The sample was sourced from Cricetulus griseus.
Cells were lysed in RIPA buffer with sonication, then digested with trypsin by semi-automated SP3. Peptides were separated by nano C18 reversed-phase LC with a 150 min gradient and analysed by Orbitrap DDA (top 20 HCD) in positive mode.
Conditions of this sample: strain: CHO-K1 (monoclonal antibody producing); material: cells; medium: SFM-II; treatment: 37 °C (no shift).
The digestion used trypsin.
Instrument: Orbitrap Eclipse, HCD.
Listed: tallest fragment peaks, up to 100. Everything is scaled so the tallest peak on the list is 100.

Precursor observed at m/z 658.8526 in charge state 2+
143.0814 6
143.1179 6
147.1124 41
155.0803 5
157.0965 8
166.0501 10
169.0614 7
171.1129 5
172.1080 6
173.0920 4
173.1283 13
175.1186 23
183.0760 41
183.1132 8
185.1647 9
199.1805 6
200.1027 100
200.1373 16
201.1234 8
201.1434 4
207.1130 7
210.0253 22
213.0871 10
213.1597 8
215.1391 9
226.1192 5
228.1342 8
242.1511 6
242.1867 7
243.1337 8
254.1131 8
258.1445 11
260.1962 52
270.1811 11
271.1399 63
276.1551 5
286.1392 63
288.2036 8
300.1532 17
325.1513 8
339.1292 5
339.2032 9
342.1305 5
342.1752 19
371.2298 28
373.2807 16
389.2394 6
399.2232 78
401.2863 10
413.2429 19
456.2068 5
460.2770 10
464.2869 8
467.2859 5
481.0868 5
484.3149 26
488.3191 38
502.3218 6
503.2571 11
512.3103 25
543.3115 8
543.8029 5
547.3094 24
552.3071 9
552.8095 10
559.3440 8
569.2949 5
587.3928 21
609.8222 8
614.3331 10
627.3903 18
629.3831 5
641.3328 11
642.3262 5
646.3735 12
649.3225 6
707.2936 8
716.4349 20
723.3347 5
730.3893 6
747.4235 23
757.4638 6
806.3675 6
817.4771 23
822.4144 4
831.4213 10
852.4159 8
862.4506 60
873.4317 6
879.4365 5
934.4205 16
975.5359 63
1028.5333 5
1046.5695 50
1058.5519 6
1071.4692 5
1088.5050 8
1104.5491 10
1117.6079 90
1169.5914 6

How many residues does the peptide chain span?
It contains 13 residues.

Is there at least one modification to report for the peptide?
Nope.

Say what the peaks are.
y1 +K (147.1124) | y2 +E (276.1551) | y3 +L (389.2394) | y4 +A (460.2770) | y5 +S (547.3094) | y6 +V (646.3735) | y7 +T (747.4235) | y8 +D (862.4506) | y9 +L (975.5359) | y10 +A (1046.5695) | y11 +A (1117.6079) | b2 +AQ (200.1027) | b3 +A (271.1399) | b4 +A (342.1752) | y2-H2O (258.1445) | y3-H2O (371.2298) | y12-H2O^2+ (614.3331) | b2-NH3 (183.0760) | b3-NH3 (254.1131) | b4-NH3 (325.1513) | a2 (172.1080) | int(AA) (143.0814) | int(TV-CO) (173.1283) | int(TV-H2O) (183.1132) | int(TV) (201.1234) | int(LE-CO) (215.1391) | int(LE) (243.1337) | int(ALD) (300.1532)

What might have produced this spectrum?
AQAALDTVSALEK (99%)
Probably mixed in: VLGIQVDTDGSGR/2 at m/z 658.84, with y1 (175.1186) | b2 (213.1597) | b3 (270.1811) | y7 (707.2936) | y8 (806.3675) | y9 (934.4205)